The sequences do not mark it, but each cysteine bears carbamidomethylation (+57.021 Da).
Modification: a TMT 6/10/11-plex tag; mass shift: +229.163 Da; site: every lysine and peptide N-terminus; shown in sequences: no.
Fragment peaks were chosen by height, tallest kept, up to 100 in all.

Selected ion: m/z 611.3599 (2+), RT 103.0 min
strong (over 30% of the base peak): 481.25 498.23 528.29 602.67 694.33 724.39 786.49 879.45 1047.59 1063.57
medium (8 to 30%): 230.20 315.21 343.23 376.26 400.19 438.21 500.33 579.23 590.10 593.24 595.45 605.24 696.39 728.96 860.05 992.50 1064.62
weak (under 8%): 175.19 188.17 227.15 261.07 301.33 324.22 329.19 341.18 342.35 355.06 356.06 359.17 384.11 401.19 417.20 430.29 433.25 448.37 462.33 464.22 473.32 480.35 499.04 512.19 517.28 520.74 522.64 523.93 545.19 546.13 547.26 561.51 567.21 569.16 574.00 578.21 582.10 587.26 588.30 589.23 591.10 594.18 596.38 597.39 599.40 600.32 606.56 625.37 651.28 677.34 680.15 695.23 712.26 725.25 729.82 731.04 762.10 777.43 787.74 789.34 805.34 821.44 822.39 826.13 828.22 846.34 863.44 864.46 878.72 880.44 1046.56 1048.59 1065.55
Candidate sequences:
* LGQPVPPER (very strong, 99%)
Calculated mass: 1220.7080 Da
Error: -2.3 ppm
Intensity explained: 51%
Bond coverage: 7 of 8
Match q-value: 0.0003
Source protein: glutathione transferase (Gstt3, A0A8I6GKZ0)
Organism: Rattus norvegicus
Measured neutral mass: 1220.705 Da
Ion assignments:
| m/z | ion |
|---|---|
| 175.19 | y1 |
| 315.21 | a1 |
| 343.23 | b1 |
| 384.11 | y3-NH3 |
| 400.19 | b2 |
| 401.19 | y3 |
| 498.23 | y4 |
| 499.04 | y4 iso1 |
| 500.33 | a3 |
| 528.29 | b3 |
| 579.23 | y5-H2O |
| 602.67 | prec-H2O^2 |
| 625.37 | b4 |
| 677.34 | y6-NH3 |
| 694.33 | y6 |
| 695.23 | y6 iso1 |
| 696.39 | a5 |
| 724.39 | b5 |
| 725.25 | b5 iso1 |
| 805.34 | y7-NH3 |
| 821.44 | b6 |
| 822.39 | y7 |
| 879.45 | y8 |
| 880.44 | y8 iso1 |
| 1047.59 | b8 |
| 1048.59 | b8 iso1 |

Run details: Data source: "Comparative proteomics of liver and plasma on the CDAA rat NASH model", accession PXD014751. The biological material was derived from Rattus norvegicus. Conditions of this sample: strain: Han Wistar (RjHan:WI); time: 12 weeks on diet; diet: CDAA and CSAA animals mixed in one TMT plex. The protein sample was treated with trypsin for digestion. Run on Orbitrap Fusion Lumos, fragmented with CID. Fragment masses are of low resolution, good to about 0.5 m/z.